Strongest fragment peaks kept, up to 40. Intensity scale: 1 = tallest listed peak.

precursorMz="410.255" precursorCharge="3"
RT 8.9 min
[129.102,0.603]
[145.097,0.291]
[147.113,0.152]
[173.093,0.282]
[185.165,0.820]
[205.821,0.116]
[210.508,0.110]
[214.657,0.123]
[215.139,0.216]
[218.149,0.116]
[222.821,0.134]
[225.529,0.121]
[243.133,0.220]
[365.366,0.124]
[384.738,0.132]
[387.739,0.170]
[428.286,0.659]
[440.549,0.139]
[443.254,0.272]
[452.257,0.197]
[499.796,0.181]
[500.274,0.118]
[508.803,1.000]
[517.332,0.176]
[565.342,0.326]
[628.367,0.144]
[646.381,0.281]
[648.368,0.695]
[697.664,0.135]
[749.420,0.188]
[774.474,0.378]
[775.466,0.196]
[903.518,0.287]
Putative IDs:
1) VILEKEIKEK (prob. 0.99)
Elemental formula: C56H101N13O17
Backbone bonds with an ion: 7 of 9
Protein: 4-hydroxy-3-methylbut-2-enyl diphosphate reductase (ispH, A0A2A5TA71)
Organism: Eubacterium maltosivorans
Order not shown by the fragments: I7-E9
Marked peaks:
y1-H2O 129.102
y1 147.113
a2 185.165
int. LE-CO 215.139
int. LE 243.133
y6^2 387.739
y7-H2O^2 443.254
y7^2 452.257
y8-H2O^2 499.796
int. LEKE 500.274
y8^2 508.803
y4 517.332
y9^2 565.342
y5-H2O 628.367
y5 646.381
y6 774.474
y7 903.518

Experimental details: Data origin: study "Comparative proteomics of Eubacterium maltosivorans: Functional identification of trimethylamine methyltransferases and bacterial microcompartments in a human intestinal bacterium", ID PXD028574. Organism: Eubacterium maltosivorans. Recorded for this sample: material: cells; medium: basal medium with 2.5 g/L peptone and 2.5 g/L yeast extract; time: late exponential phase. The digestion used trypsin. Precursors were fragmented using HCD; instrument: Orbitrap Exploris 480.